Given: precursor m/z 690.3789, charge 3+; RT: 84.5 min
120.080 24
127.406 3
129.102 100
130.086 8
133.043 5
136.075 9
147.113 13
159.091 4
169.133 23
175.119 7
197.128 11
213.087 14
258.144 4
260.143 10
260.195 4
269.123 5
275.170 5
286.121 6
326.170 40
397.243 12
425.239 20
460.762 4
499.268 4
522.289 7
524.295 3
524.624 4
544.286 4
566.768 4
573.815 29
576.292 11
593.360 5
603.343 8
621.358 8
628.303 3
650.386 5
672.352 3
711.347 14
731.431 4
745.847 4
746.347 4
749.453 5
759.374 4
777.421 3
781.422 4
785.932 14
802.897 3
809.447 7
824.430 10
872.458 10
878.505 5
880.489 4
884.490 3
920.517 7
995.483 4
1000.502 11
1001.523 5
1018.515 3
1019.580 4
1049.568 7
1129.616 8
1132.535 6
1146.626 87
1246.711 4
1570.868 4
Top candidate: [+43.0058]-MKPVPDLVPGNFKSQLQK (0.85)
Calculated mass: 2068.1139 Da
Precursor mass error: +0.5 ppm
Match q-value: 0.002
Source protein: Fibrinogen alpha chain (FGA, P02671)
Location: 226-243
Taxon: Homo sapiens
Peak assignments: 129.102 y1-H2O | 1146.626 y10 | 326.170 PDL internal | 573.815 y10^2 | 120.080 Imm-F | 425.239 VPDL internal | 785.932 y14^2 | 711.347 b6 | 147.113 y1 | 824.430 b7 | 130.086 y1-NH3 | 621.358 PVPDLV internal | 603.343 y5 | 1049.568 y9 | 522.289 PVPDL internal | 286.121 b2-NH3 | 269.123 PGN internal | 275.170 y2 | 878.505 y7 | 731.431 y6 | 544.286 PGNFK internal | 499.268 b4 | 258.144 y2-NH3 | 1570.868 y14

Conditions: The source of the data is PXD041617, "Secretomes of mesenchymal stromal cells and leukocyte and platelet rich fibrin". Sample organism: Homo sapiens. Experimental condition: material: L-PRF conditioned medium; extract: conditioned medium, 3 kDa ultrafiltration. Cleaved with trypsin. These are HCD spectra acquired on LTQ Orbitrap Elite.